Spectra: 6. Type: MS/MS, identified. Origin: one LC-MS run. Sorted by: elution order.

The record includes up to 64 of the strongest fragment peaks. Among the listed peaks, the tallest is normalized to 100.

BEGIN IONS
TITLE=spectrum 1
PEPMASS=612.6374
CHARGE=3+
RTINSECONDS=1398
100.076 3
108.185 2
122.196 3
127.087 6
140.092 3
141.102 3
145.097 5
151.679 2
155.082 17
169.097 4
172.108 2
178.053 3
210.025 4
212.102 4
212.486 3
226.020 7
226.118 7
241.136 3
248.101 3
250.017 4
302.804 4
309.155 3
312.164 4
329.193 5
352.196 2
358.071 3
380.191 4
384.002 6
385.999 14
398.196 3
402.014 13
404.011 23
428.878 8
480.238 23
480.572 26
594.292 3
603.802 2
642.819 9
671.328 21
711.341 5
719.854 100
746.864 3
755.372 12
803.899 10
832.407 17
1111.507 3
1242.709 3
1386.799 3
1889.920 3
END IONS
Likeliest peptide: ATGPAPGPSGDRETAAAPGR
Reliability: probable, 90%
Competing matches: none found
Formula: C75H122N26O28; Taxon: Rattus norvegicus
Peak identities:
141.102 → internal PA-28
145.097 → a2
155.082 → b2-18
169.097 → internal PA
212.102 → b3-18
226.118 → internal GPA
309.155 → b4-18
312.164 → y3-17
329.193 → y3
380.191 → b5-18
594.292 → y12^2+
642.819 → y13^2+
671.328 → y14^2+
711.341 → y15-17^2+
719.854 → y15^2+
746.864 → y16-17^2+
755.372 → y16^2+
803.899 → y17^2+
832.407 → y18^2+

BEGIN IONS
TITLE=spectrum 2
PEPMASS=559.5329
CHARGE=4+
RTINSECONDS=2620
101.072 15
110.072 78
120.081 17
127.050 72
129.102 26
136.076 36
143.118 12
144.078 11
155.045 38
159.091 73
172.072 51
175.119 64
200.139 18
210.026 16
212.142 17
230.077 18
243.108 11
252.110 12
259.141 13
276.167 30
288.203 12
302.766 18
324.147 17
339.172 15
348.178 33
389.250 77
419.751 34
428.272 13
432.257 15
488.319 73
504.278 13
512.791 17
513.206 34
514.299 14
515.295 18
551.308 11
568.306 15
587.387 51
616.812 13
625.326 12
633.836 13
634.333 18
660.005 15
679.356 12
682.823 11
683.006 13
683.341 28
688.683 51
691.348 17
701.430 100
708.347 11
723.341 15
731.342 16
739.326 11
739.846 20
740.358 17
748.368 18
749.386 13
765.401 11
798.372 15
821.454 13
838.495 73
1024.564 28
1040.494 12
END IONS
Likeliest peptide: GNSDRPLNDNQWHNVVITR
Reliability: confident, 99%
Competing matches: none found
Formula: C94H147N33O31
Peak identities:
101.072 → imm. Q
110.072 → imm. H
144.078 → a2
155.045 → b2-17
159.091 → imm. W
172.072 → b2
175.119 → y1
230.077 → internal ND
243.108 → internal NQ
252.110 → internal HN
259.141 → y2-17
276.167 → y2
324.147 → internal WH
389.250 → y3
419.751 → y7^2+
488.319 → y4
504.278 → y8-17^2+
512.791 → y8^2+
513.206 → b5-17
568.306 → y9-17^2+
587.387 → y5
625.326 → y10-17^2+
633.836 → y10^2+
634.333 → y10^2+ iso1
688.683 → y17^3+
691.348 → y11^2+
701.430 → y6
723.341 → b7-17
740.358 → b7
748.368 → y12^2+
821.454 → y7-17
838.495 → y7
1024.564 → y8

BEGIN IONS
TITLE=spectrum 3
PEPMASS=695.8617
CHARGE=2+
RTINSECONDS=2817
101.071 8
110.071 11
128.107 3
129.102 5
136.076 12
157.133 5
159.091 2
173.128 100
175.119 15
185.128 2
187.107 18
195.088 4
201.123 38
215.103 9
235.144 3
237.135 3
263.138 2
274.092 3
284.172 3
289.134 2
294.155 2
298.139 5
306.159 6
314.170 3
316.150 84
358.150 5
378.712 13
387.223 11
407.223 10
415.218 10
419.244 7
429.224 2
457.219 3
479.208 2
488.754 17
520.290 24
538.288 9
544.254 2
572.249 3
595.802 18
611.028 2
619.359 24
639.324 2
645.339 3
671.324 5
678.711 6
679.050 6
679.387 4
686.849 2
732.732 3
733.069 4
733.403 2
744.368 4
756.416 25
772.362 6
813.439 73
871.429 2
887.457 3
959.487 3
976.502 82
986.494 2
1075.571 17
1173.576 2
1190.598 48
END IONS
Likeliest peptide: TVDVYGHVTLMR
Reliability: confident, 99%
Competing matches: none found
Formula: C61H99N17O18S
Peak identities:
110.071 → imm. H
136.076 → imm. Y
173.128 → a2
175.119 → y1
187.107 → internal VD-28
195.088 → internal GH
201.123 → b2
215.103 → internal VD
235.144 → internal VY-28
237.135 → internal HV
263.138 → internal VY
289.134 → y2-17
294.155 → internal GHV
298.139 → b3-18
306.159 → y2
314.170 → internal VDV
316.150 → b3
358.150 → internal YGH
378.712 → y6^2+
387.223 → a4
407.223 → y7^2+
415.218 → b4
419.244 → y3
457.219 → internal VYGH
488.754 → y8^2+
520.290 → y4
538.288 → y9^2+
595.802 → y10^2+
619.359 → y5
645.339 → y11^2+
686.849 → prec-18^2+
744.368 → a7
756.416 → y6
772.362 → b7
813.439 → y7
871.429 → b8
976.502 → y8
1075.571 → y9
1173.576 → y10-17
1190.598 → y10

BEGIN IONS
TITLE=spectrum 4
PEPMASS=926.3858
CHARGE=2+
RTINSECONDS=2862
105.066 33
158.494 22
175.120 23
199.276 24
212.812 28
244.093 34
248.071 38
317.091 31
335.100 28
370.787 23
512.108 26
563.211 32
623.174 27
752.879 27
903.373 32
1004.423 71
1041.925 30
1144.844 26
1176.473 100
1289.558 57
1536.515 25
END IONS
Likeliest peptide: SC[Carbamidomethyl]SLDLGDTGGC[Carbamidomethyl]YGYAR
Reliability: probable, 90%
Competing matches: none found
Formula: C75H114N22O29S2
Peak identities:
175.120 → y1
248.071 → b2
317.091 → b3-18
335.100 → b3
563.211 → b5
903.373 → y8
1004.423 → y9
1176.473 → y11
1289.558 → y12

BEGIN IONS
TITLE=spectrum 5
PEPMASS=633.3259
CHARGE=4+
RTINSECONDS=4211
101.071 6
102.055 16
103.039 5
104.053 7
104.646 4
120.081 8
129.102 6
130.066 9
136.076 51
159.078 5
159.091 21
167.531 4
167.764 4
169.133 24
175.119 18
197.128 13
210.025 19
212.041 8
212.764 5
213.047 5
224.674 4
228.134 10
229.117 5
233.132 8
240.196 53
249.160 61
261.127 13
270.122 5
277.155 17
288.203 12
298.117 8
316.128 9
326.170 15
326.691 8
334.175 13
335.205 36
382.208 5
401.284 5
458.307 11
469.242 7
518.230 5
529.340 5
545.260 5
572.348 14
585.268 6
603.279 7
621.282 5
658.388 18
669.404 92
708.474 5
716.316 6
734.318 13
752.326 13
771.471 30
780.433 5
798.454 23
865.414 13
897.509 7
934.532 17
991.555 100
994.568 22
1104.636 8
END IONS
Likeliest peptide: M[Oxidation]LSATTMIVQWEEPVEPNGLIR
Reliability: probable, 90%
Competing matches: none found
Formula: C111H180N28O35S2
Peak identities:
101.071 → imm. Q
102.055 → imm. E
104.053 → imm. M
159.091 → imm. W
175.119 → y1
197.128 → b2-64
233.132 → a2
261.127 → b2
288.203 → y2
326.170 → internal EPV
326.691 → y6-17^2+
335.205 → y6^2+
382.208 → internal PNGL
401.284 → y3
458.307 → y4
572.348 → y5
603.279 → b6-18
621.282 → b6
669.404 → y6
734.318 → b7-18
752.326 → b7
780.433 → y7-18
798.454 → y7
865.414 → b8
897.509 → y8
994.568 → y9

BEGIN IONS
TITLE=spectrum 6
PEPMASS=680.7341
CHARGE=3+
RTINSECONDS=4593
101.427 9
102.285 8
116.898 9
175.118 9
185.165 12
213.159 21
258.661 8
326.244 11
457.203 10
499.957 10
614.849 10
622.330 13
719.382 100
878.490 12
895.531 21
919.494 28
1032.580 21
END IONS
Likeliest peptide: VLILNDNLLLSLPSNVFR
Reliability: probable, 90%
Competing matches: none found
Formula: C94H158N24O26
Peak identities:
175.118 → y1
185.165 → a2
213.159 → b2
326.244 → b3
457.203 → internal LNDN
622.330 → y5
719.382 → y6
878.490 → b8-17
895.531 → b8
919.494 → y8
1032.580 → y9

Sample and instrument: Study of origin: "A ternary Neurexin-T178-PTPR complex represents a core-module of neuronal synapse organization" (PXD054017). The study covers Mus musculus and Rattus norvegicus. The protease used was trypsin.